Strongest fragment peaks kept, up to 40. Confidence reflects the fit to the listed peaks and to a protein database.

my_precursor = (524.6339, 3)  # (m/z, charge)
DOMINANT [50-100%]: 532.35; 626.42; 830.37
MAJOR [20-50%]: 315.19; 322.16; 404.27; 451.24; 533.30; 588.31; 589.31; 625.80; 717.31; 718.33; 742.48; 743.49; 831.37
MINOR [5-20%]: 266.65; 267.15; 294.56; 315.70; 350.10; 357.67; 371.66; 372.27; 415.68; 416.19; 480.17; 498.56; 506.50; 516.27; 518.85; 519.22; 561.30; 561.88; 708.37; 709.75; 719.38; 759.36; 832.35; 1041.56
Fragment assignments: 322.16 [y2] | 451.24 [y3] | 588.31 [y4] | 717.31 [y5] | 830.37 [y6] | 416.19 [y6^2] | 404.27 [b1] | 532.35 [b2] | 742.48 [b4] | 561.30 [b7^2] | 625.80 [b8^2] | 315.19 [y7^3 or b3^2] | 518.85 [p-18^3] | 533.30 [b2 13C]
Best hit: (+304.21)-VQPLIEHEFR
Confidence in the match: confident, 99%
Competing matches: none
PTMs: a TMTpro tag on the N-terminus
Formula: C66[13C]7H115N17[15N]2O19
Calculated monoisotopic mass: 1570.8792 Da
Precursor error: +0.4 ppm
Explained intensity: 52%
Bond coverage: 7 of 9
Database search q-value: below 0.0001
Protein: NACHT domain-containing protein (KY5_5714c, A0A291QGJ9)
Protein positions: 68-77
Precursor neutral mass: 1570.880 Da
Order not shown by the fragments: P3-L4, F9-R10

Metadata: Sample from Streptomyces formicae. Sample details: material: whole-cell biomass; medium: SFM agar; time: 5 days growth. The proteins underwent trypsin digestion. Fragmentation was carried out by CID, with Orbitrap Eclipse as the instrument. Low-resolution MS/MS; allow 0.5 m/z on fragment masses.